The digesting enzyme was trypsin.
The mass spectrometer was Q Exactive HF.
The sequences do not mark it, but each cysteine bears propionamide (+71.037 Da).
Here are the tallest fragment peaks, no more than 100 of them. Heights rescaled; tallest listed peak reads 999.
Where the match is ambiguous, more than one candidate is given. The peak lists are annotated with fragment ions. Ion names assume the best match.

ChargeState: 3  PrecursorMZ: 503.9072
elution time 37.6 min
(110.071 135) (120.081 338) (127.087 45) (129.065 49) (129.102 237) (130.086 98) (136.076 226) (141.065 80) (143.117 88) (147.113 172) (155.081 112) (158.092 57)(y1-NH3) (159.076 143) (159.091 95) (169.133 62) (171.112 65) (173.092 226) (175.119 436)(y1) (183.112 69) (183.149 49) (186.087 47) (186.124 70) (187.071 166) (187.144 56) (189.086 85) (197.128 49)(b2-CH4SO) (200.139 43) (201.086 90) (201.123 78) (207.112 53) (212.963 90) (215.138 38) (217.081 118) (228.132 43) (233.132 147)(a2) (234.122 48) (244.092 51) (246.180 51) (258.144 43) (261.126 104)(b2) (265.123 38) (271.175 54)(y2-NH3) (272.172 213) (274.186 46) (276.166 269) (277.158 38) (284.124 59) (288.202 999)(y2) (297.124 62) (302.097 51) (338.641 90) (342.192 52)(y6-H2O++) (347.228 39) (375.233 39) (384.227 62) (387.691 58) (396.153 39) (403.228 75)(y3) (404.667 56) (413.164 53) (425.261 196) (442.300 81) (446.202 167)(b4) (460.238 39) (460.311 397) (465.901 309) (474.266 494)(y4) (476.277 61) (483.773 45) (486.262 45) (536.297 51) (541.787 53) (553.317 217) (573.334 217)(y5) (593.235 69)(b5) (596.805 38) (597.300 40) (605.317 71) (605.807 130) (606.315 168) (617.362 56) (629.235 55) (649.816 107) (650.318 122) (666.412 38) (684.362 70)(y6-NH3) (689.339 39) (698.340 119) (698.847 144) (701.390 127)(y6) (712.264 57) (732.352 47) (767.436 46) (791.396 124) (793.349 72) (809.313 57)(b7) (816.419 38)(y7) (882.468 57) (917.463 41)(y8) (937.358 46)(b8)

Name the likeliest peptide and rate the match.
M[Oxidation]LGQM[Oxidation]TDQVADLR (99%)